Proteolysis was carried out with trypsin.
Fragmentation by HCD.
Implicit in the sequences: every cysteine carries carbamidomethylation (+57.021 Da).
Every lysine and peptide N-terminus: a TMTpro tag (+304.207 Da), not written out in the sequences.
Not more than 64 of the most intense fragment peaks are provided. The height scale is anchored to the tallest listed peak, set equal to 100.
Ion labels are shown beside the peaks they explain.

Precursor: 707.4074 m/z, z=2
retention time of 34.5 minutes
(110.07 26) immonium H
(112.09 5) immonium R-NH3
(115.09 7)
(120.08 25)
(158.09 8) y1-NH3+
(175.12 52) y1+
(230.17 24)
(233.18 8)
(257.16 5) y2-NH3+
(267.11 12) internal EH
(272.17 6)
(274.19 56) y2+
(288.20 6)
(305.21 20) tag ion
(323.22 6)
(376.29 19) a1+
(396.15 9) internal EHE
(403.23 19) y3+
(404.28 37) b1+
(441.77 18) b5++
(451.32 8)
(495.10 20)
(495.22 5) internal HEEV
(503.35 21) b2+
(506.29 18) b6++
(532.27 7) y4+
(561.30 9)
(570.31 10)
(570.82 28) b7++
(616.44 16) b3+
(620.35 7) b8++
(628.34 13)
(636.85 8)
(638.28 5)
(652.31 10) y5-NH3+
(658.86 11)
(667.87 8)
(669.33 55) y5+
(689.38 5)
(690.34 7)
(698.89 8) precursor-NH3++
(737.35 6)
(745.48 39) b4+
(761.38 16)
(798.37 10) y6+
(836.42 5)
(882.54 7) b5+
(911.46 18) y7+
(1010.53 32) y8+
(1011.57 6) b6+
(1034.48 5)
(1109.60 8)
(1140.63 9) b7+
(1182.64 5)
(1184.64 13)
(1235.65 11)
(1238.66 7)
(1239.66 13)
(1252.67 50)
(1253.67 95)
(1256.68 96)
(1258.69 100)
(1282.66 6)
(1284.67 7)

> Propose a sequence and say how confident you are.
#1 VVLEHEEVR (99%)

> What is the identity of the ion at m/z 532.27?
Ion y4+ is the peak at m/z 532.27: the last 4 residues (EEVR), charge 1+.

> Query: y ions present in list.
y1, y2, y3, y4, y5, y6, y7 and y8.

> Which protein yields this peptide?
Coatomer subunit gamma-1 (COPG1, Q9Y678, Homo sapiens), residues 480 to 488.

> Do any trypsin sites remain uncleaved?
Zero missed sites.